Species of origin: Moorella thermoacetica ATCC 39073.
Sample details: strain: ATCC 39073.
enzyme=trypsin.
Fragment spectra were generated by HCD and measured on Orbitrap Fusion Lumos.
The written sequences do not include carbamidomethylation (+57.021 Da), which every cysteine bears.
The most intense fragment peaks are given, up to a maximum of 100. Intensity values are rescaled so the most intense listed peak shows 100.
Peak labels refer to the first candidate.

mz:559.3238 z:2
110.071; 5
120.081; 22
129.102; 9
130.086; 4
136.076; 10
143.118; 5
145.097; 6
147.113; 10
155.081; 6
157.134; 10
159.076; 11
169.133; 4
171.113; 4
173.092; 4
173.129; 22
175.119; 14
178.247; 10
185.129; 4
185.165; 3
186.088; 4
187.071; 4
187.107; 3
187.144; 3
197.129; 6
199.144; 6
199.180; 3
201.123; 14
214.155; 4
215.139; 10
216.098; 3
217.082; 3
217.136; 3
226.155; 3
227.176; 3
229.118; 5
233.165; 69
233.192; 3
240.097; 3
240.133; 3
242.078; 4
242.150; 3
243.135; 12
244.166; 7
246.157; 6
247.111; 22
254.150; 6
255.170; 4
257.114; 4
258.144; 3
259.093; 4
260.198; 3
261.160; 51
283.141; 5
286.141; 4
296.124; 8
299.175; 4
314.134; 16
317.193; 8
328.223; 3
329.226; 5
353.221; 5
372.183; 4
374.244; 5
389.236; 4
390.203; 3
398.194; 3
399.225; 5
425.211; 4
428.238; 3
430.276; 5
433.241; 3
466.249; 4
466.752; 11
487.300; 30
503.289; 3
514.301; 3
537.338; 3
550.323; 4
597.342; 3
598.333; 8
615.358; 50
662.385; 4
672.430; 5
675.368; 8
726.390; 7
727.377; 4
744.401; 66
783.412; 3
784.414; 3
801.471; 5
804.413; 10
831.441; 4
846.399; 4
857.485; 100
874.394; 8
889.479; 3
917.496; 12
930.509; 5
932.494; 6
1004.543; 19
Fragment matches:
imm F: 120.081
GL-CO internal: 143.118
LA-CO internal: 157.134
GL internal: 171.113
y(1): 175.119
LA internal: 185.129
QG internal: 186.088
LE-CO internal: 215.139
a(2): 233.165
GLA internal: 242.150
LE internal: 243.135
y(2): 246.157
b(2): 261.160
y(3): 317.193
b(3): 374.244
FLE internal: 390.203
y(4): 430.276
y(5): 487.300
b(4): 503.289
precursor-H2O++: 550.323
y(6)-NH3: 598.333
y(6): 615.358
y(7)-H2O: 726.390
y(7)-NH3: 727.377
y(7): 744.401
y(8): 857.485
Peptide candidates:
1. LFLEQGLAAR (confidence 99%)
Modifications: none
Calculated monoisotopic mass: 1116.6291 Da
Precursor error: +3.5 ppm
Explained intensity: 54%
Protein: DUF115 domain-containing protein (Moth_0762, Q2RKF9)
Position in protein: 554-563
Taxon: Moorella thermoacetica
Measured neutral mass: 1116.633 Da
Apparently also in the isolation window: SIIEEIASQK [z=2] - y(1) 147.113, b(2) 201.123, y(4) 433.241, y(6) 675.368, y(7) 804.413, y(8) 917.496